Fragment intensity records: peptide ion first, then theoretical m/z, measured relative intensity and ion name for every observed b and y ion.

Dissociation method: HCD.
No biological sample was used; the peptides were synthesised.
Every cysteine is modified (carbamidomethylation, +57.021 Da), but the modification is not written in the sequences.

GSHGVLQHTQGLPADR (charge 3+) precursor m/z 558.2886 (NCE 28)
175.1190,356 y1; 282.1197,362 b3; 339.1411,88 b4; 408.7092,343 b8(2+); 438.2096,156 b5; 458.2358,559 y4
459.2330,351 b9(2+); 497.7569,158 y9(2+); 523.2623,361 b10(2+); 551.7731,257 b11(2+); 608.3151,183 b12(2+); 618.3282,282 y11(2+)
628.3413,478 y6; 679.3522,225 b7; 696.3731,1000 y13(2+); 749.8735,137 b15(2+); 756.3999,366 y7; 808.4186,131 y15(2+)
857.4476,341 y8

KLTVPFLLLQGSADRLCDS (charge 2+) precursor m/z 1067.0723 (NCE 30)
242.1863,198 b2; 343.2340,179 b3; 381.1075,27 y3; 442.3024,1000 b4; 494.1915,15 y4; 539.3552,31 b5
650.2927,233 y5; 686.4236,59 b6; 765.3196,37 y6; 799.5076,136 b7; 820.4802,34 b15(2+); 836.3567,54 y7
846.4247,243 y15(2+); 877.0222,38 b16(2+); 895.9589,59 y16(2+); 912.5917,128 b8; 923.3887,65 y8; 946.4827,24 y17(2+)
957.0375,57 b17(2+); 980.4102,338 y9; 1003.0248,15 y18(2+); 1014.5510,307 b18(2+); 1025.6758,95 b9; 1108.4688,251 y10
1153.7344,54 b10; 1221.5529,277 y11; 1334.6368,196 y12; 1447.7209,44 y13; 1691.8422,64 y15

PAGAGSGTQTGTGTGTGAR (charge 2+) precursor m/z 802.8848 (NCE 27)
169.0972,306 b2; 175.1190,146 y1; 226.1186,440 b3; 297.1557,698 b4; 303.1775,179 y3; 354.1772,271 b5
441.2092,342 b6; 461.2467,161 y5; 562.2944,109 y6; 599.2784,154 b8; 619.3158,413 y7; 654.8105,154 y15(2+)
690.3291,109 y16(2+); 718.8398,873 y17(2+); 720.3635,164 y8; 727.3369,263 b9; 754.3584,538 y18(2+); 777.3849,873 y9
878.4326,1000 y10; 1006.4912,491 y11; 1107.5389,294 y12; 1164.5603,821 y13; 1251.5924,481 y14; 1308.6139,981 y15
1379.6510,133 y16; 1436.6724,470 y17

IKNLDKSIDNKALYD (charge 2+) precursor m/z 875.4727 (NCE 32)
242.1863,265 b2; 297.1081,410 y2; 356.2292,252 b3; 584.3402,410 b5; 635.3617,318 b11(2+); 670.8802,1000 b12(2+)
712.4352,218 b6; 723.3672,280 y6; 727.4223,653 b13(2+); 754.8832,219 y13(2+); 808.9540,397 b14(2+); 1027.5782,333 b9
1038.5103,137 y9; 1141.6212,174 b10; 1166.6052,218 y10; 1269.7162,128 b11; 1281.6321,189 y11; 1340.7533,137 b12
1394.7162,198 y12

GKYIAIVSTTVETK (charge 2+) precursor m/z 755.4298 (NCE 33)
147.1128,115 y1; 186.1237,1000 b2; 248.1605,344 y2; 349.1870,902 b3; 377.2031,231 y3; 462.2711,324 b4
476.2715,213 y4; 489.2793,15 y9(2+); 533.3082,293 b5; 577.3192,180 y5; 646.3923,131 b6; 678.3668,156 y6
726.9191,10 y13(2+); 745.4607,65 b7; 765.3989,418 y7; 832.4927,23 b8; 864.4673,453 y8; 933.5404,10 b9
977.5513,310 y9; 1034.5880,7 b10; 1048.5885,563 y10; 1161.6725,204 y11; 1324.7358,122 y12

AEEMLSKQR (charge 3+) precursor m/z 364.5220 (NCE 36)
175.1190,774 y1; 201.0870,53 b2; 259.6559,34 y4(2+); 303.1775,266 y2; 316.1979,98 y5(2+); 431.2725,176 y3
518.3045,1000 y4; 631.3886,635 y5; 762.4291,224 y6

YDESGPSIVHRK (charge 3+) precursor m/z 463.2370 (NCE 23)
147.1128,9 y1; 220.6400,8 y3(2+); 270.1743,19 y4(2+); 279.0975,364 b2; 303.2139,17 y2; 326.7163,6 y5(2+)
370.2323,3 y6(2+); 408.1401,63 b3; 418.7587,74 y7(2+); 440.2728,50 y3; 447.2694,246 y8(2+); 490.7854,457 y9(2+)
495.1722,17 b4; 539.3412,55 y4; 552.1936,5 b5; 555.3067,1000 y10(2+); 612.8202,914 y11(2+); 621.2991,5 b11(2+)
652.4253,8 y5; 736.2784,6 b7; 739.4573,7 y6; 836.5101,5 y7; 849.3625,4 b8; 893.5316,4 y8
980.5636,2 y9

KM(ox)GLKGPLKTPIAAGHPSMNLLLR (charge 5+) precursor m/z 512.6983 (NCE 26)
175.1190,123 y1; 201.1472,29 y3(2+); 257.6892,32 y4(2+); 288.2030,334 y2; 357.5512,54 b10(3+); 389.9021,185 b11(3+)
401.2871,441 y3; 421.2519,27 b8(2+); 427.2362,26 y12(3+); 427.5968,159 b12(3+); 446.2432,53 b4; 472.2733,443 y8(2+)
485.2993,128 b9(2+); 497.2818,313 y14(3+); 514.3712,96 y4; 530.9644,69 y15(3+); 535.8232,222 b10(2+); 539.6484,214 b16(3+)
569.3135,77 y10(2+); 574.3381,77 b5; 584.3495,37 b11(2+); 601.0099,89 b18(3+); 604.8320,257 y11(2+); 628.4141,59 y5
631.3596,69 b6; 640.3506,1000 y12(2+); 644.6901,127 b19(3+); 662.7154,124 y19(3+); 682.7044,382 b20(3+); 696.8926,83 y13(2+)
720.3991,142 b21(3+); 740.4395,49 b15(2+); 745.4190,125 y14(2+); 759.4545,62 y6; 846.4866,58 y7; 943.5394,151 y8

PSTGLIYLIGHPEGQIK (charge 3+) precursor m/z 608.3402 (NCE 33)
147.1128,206 y1; 185.0921,348 b2; 260.1969,95 y2; 286.1397,64 b3; 336.1898,77 y6(2+); 343.1612,85 b4
404.7192,97 y7(2+); 433.2299,106 y8(2+); 445.2769,131 y4; 456.2453,165 b5; 489.7720,146 y9(2+); 546.3140,129 y10(2+)
569.3293,141 b6; 574.3195,33 y5; 576.8242,26 b11(2+); 627.8457,332 y11(2+); 671.3723,1000 y6; 684.3877,261 y12(2+)
718.3826,22 b14(2+); 732.3926,142 b7; 740.9297,60 y13(2+); 769.4405,164 y14(2+); 782.4119,23 b15(2+); 808.4312,137 y7
819.9643,157 y15(2+); 845.4767,80 b8; 863.4803,203 y16(2+); 865.4526,581 y8; 978.5367,307 y9; 1015.5823,24 b10
1091.6207,192 y10; 1254.6841,230 y11; 1367.7682,58 y12

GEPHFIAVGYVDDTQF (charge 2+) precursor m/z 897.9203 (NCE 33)
166.0863,236 y1; 187.0713,70 b2; 284.1241,32 b3; 294.1448,438 y2; 395.1925,103 y3; 421.1830,369 b4
454.7349,76 b9(2+); 510.2195,17 y4; 536.2665,142 b10(2+); 568.2514,967 b5; 585.8007,28 b11(2+); 625.2464,19 y5
643.3142,23 b12(2+); 681.3355,888 b6; 700.8277,18 b13(2+); 751.3515,83 b14(2+); 752.3726,860 b7; 851.4410,1000 b8
908.4625,752 b9; 1071.5258,936 b10; 1170.5942,338 b11; 1285.6212,108 b12; 1400.6481,135 b13; 1501.6958,124 b14

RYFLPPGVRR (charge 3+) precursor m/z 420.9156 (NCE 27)
175.1190,325 y1; 292.6850,49 y5(2+); 320.1717,40 b2; 331.2201,24 y2; 339.1921,34 b5(2+); 341.2114,420 y6(2+)
397.7534,51 y7(2+); 467.2401,397 b3; 471.2876,101 y8(2+); 487.3099,137 y4; 543.8140,136 b9(2+); 552.8193,471 y9(2+)
580.3242,1000 b4; 584.3627,412 y5; 681.4155,130 y6; 831.4512,22 b7

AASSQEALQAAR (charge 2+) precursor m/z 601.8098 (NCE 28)
143.0815,344 b2; 175.1190,241 y1; 230.1135,239 b3; 246.1561,200 y2; 317.1456,58 b4; 317.1932,402 y3
443.7407,175 y8(2+); 445.2518,538 y4; 487.2567,132 y9(2+); 558.3358,469 y5; 566.2913,79 y11(2+); 574.2467,131 b6
629.3729,843 y6; 645.2839,92 b7; 758.4155,1000 y7; 886.4741,462 y8; 973.5061,307 y9; 1060.5382,294 y10